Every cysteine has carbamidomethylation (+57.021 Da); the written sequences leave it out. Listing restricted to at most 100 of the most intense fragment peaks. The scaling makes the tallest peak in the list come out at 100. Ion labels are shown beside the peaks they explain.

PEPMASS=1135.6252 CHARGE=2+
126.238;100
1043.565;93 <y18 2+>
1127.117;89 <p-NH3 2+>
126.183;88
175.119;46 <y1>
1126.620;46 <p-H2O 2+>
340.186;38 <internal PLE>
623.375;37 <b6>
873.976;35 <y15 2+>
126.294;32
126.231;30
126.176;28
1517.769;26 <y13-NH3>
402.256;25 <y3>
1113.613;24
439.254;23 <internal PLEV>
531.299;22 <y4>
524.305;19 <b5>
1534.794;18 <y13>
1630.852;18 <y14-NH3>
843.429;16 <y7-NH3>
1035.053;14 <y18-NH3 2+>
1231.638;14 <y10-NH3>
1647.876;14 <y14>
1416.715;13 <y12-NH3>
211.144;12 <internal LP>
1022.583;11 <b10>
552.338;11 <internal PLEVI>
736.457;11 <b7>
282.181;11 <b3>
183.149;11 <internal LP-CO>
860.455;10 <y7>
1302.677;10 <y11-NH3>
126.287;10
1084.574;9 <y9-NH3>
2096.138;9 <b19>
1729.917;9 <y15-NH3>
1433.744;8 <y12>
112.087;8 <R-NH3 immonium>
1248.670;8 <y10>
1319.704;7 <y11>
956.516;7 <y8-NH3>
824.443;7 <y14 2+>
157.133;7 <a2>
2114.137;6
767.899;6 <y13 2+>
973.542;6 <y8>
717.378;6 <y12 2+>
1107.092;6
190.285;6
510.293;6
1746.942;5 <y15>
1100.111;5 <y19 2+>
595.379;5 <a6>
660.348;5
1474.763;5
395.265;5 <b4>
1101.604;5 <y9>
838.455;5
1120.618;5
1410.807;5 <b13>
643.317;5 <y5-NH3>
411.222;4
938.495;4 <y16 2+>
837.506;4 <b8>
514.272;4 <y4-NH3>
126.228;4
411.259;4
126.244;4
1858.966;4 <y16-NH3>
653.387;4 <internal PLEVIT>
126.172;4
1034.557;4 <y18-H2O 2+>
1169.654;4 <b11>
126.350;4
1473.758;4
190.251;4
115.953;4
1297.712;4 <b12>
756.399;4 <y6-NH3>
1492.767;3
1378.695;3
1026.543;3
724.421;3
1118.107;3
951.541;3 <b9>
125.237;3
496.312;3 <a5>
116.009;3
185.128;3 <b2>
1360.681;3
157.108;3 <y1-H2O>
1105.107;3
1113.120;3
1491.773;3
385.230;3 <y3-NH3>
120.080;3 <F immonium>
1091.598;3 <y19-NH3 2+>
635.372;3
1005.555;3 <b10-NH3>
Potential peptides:
#1 ALPLEVITNAFQISLEEARR (0.50)
#2 ALPLEVLTNAFQISLEEARR (0.50)
Observed mass: 2269.236 Da

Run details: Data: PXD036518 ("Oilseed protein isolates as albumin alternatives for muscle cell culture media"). Conditions of this sample: organism: Brassica napus; material: rapeseed protein isolate; extract: alkaline extraction, acid precipitation, soluble at pH 7.2, ultrafiltration 3 kDa. The protease here was trypsin. How were the spectra acquired? On Orbitrap Exploris 480, using HCD.